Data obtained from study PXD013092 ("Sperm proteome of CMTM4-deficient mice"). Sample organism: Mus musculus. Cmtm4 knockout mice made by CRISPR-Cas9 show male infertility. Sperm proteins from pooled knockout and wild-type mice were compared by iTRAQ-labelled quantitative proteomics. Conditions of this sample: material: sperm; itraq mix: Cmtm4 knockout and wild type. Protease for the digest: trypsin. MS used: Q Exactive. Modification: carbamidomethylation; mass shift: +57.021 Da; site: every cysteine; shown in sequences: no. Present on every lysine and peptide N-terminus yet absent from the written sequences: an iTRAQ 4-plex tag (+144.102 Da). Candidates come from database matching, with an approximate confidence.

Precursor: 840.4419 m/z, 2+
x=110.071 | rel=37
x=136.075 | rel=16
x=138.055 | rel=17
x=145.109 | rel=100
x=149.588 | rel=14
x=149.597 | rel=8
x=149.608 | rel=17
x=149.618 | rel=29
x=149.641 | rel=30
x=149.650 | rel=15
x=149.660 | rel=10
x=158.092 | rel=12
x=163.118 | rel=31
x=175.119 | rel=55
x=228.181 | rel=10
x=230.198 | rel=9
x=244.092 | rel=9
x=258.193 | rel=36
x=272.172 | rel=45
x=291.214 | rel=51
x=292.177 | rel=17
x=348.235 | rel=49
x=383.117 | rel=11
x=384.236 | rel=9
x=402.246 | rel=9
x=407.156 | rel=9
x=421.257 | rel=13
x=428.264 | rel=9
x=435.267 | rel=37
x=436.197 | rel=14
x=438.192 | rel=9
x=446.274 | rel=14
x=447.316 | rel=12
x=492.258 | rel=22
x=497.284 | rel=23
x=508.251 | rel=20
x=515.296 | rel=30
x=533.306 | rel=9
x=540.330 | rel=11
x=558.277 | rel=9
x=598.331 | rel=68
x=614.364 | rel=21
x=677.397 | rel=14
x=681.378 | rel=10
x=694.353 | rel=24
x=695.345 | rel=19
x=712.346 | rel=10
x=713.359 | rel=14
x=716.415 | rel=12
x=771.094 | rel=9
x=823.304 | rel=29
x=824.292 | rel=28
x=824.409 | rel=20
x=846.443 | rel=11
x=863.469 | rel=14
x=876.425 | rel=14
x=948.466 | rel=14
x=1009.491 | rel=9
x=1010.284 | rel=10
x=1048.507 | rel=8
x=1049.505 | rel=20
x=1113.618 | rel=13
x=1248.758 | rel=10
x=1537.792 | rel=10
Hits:
#1 LTSSVTAYDYSGK (secure, 99%)
PTMs: only the fixed ones
Chemical formula: C69[13C]6H118N16[15N]2O25
Matched intensity: 39%
Cleavages seen: 10 of 12
Precursor neutral mass: 1678.869 Da
Order taken from the database: T2-S3, T6-A7
Fragment ions:
x=110.071 | rel=37 | assignment=?
x=136.075 | rel=16 | assignment=immonium Y
x=138.055 | rel=17 | assignment=?
x=145.109 | rel=100 | assignment=whole tag
x=149.588 | rel=14 | assignment=?
x=149.597 | rel=8 | assignment=?
x=149.608 | rel=17 | assignment=?
x=149.618 | rel=29 | assignment=?
x=149.641 | rel=30 | assignment=?
x=149.650 | rel=15 | assignment=?
x=149.660 | rel=10 | assignment=?
x=158.092 | rel=12 | assignment=?
x=163.118 | rel=31 | assignment=?
x=175.119 | rel=55 | assignment=?
x=228.181 | rel=10 | assignment=?
x=230.198 | rel=9 | assignment=a1
x=244.092 | rel=9 | assignment=?
x=258.193 | rel=36 | assignment=b1
x=272.172 | rel=45 | assignment=?
x=291.214 | rel=51 | assignment=y1
x=292.177 | rel=17 | assignment=?
x=348.235 | rel=49 | assignment=y2
x=383.117 | rel=11 | assignment=?
x=384.236 | rel=9 | assignment=?
x=402.246 | rel=9 | assignment=?
x=407.156 | rel=9 | assignment=?
x=421.257 | rel=13 | assignment=?
x=428.264 | rel=9 | assignment=b3-H2O
x=435.267 | rel=37 | assignment=y3
x=436.197 | rel=14 | assignment=?
x=438.192 | rel=9 | assignment=?
x=446.274 | rel=14 | assignment=b3
x=447.316 | rel=12 | assignment=?
x=492.258 | rel=22 | assignment=?
x=497.284 | rel=23 | assignment=?
x=508.251 | rel=20 | assignment=?
x=515.296 | rel=30 | assignment=b4-H2O
x=533.306 | rel=9 | assignment=b4
x=540.330 | rel=11 | assignment=?
x=558.277 | rel=9 | assignment=?
x=598.331 | rel=68 | assignment=y4
x=614.364 | rel=21 | assignment=b5-H2O
x=677.397 | rel=14 | assignment=?
x=681.378 | rel=10 | assignment=?
x=694.353 | rel=24 | assignment=?
x=695.345 | rel=19 | assignment=y5-H2O
x=712.346 | rel=10 | assignment=?
x=713.359 | rel=14 | assignment=y5
x=716.415 | rel=12 | assignment=?
x=771.094 | rel=9 | assignment=?
x=823.304 | rel=29 | assignment=?
x=824.292 | rel=28 | assignment=?
x=824.409 | rel=20 | assignment=?
x=846.443 | rel=11 | assignment=?
x=863.469 | rel=14 | assignment=?
x=876.425 | rel=14 | assignment=y6
x=948.466 | rel=14 | assignment=?
x=1009.491 | rel=9 | assignment=?
x=1010.284 | rel=10 | assignment=?
x=1048.507 | rel=8 | assignment=y8
x=1049.505 | rel=20 | assignment=?
x=1113.618 | rel=13 | assignment=?
x=1248.758 | rel=10 | assignment=?
x=1537.792 | rel=10 | assignment=?